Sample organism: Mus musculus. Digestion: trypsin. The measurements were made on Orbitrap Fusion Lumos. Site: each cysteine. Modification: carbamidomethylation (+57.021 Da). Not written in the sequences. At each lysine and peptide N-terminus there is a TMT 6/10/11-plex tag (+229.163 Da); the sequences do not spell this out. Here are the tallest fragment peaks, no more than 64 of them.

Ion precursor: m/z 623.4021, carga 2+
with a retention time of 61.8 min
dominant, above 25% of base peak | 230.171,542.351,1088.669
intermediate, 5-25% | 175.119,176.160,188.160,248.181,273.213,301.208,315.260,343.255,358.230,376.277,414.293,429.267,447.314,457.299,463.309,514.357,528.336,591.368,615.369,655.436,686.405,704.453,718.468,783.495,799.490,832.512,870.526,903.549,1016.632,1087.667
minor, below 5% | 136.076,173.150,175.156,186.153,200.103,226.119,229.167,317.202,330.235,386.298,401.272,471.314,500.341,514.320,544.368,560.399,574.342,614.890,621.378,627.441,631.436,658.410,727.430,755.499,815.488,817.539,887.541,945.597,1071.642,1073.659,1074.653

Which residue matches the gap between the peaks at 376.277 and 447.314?
The residue mass of alanine (A) is 71.037, which matches the gap of 71.037.

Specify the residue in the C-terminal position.
Lysine, i.e. K.

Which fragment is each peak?
intact tag: 230.171
a1: 273.213
b1: 301.208
a2: 330.235
b2: 358.230
y1: 376.277
a3: 401.272
b3: 429.267
y2: 447.314
a4: 500.341
b4: 528.336
y3: 560.399
parent-NH3++: 614.890
b5: 615.369
y4: 631.436
a6: 658.410
b6: 686.405
y5: 718.468
b7: 799.490
y6: 817.539
b8: 870.526
y8: 945.597

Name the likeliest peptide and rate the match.
AGAVSALAK [almost certain]
Probably co-isolated: LAQLQSK/2 at m/z 623.40, with b2 414.293, y2 463.309, b3 542.351, y3 591.368, b4 655.436, y4 704.453, b5 783.495, y5 832.512, y6 903.549